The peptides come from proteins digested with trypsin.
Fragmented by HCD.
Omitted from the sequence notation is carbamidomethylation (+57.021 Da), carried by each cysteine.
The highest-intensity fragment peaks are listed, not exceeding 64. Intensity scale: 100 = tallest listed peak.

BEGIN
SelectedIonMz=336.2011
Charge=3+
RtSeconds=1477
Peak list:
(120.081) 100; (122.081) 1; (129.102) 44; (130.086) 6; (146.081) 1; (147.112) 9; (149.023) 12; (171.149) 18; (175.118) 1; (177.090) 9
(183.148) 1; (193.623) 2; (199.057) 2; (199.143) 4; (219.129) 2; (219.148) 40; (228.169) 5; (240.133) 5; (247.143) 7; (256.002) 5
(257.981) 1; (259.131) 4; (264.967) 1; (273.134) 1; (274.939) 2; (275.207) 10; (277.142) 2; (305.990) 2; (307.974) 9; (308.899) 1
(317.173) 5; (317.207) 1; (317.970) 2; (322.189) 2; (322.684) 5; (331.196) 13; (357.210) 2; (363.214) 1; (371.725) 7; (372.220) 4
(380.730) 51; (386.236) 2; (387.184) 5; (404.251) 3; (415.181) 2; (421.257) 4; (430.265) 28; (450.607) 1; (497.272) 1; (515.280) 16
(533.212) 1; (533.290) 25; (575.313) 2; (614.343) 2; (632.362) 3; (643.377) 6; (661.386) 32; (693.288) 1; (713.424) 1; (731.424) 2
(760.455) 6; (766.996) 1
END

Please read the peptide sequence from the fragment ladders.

Precursor (3+) at m/z 336.2011: neutral mass 1005.581 Da.

y ions, from the C-terminus, starting at water plus a proton (19.018):
y1 147.112: +128.094 = K
y2 275.207: +128.095 = K
y3 404.251: +129.044 = E
y4 533.290: +129.039 = E
y5 661.386: +128.096 = K
y6 760.455: +99.069 = V
From the final y ion to the whole peptide (MH+): 246.13 = a gap that could be F + V

The steps fix [246.13 Da]VKEEKK, where a mass stands for residues that they leave open.

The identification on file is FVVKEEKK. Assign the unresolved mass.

246.13 Da is FV, whose residues add up to 246.137.
Whole peptide: calculated 1005.586 Da, measured 1005.581.

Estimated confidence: almost certain
Identified fragments: 147.112 is y1; 275.207 is y2; 404.251 is y3; 533.290 is y4; 661.386 is y5; 331.196 is y5++; 760.455 is y6; 380.730 is y6++; 430.265 is y7++; 247.143 is b2; 129.102 is y1-H2O; 130.086 is y1-NH3; 386.236 is y3-H2O; 193.623 is y3-H2O++; 515.280 is y4-H2O; 643.377 is y5-H2O; 322.189 is y5-H2O++; 322.684 is y5-NH3++; 371.725 is y6-H2O++; 372.220 is y6-NH3++; 421.257 is y7-H2O++; 219.148 is a2; 171.149 is internal VV-CO; 199.143 is internal VV; 228.169 is internal VK; 357.210 is internal VKE; 387.184 is internal KEE; 120.081 is F immonium